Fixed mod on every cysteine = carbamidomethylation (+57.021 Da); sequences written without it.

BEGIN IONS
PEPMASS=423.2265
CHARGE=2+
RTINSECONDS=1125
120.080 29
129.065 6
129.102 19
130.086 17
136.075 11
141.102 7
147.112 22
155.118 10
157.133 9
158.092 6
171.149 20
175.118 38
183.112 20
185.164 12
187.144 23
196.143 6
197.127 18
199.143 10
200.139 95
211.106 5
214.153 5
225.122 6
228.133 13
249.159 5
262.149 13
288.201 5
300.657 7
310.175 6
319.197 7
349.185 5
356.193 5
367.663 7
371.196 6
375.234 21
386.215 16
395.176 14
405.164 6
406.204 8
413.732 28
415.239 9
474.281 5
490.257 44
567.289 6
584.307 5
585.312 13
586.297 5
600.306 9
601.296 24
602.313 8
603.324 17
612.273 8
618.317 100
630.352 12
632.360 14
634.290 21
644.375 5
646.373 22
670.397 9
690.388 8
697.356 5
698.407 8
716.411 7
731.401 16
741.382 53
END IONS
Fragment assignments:
158.092	y1-NH3
175.118	y1
200.139	a2
211.106	b2-NH3
228.133	b2
262.149	y2
300.657	y5-H2O(2+)
356.193	b3
375.234	y3
490.257	y4
584.307	b5
600.306	y5-H2O
601.296	y5-NH3
618.317	y5
731.401	y6
Likeliest peptide: NLQDLSR 99%
Molecular formula: C34H60N12O13; Theoretical neutral mass: 844.4403 Da; Mass error: -2.2 ppm; Bond coverage: 6 of 6; Order taken from the database: none

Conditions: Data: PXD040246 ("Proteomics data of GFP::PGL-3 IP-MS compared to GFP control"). organism=Caenorhabditis elegans. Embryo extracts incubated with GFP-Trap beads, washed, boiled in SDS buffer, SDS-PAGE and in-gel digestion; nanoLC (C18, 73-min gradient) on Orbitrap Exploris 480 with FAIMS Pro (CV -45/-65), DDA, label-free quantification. Sample conditions: material: embryos; treatment: heat stress (26 °C); extract: GFP-Trap immunoprecipitation. Cleaved with trypsin. These are HCD spectra acquired on Orbitrap Exploris 480.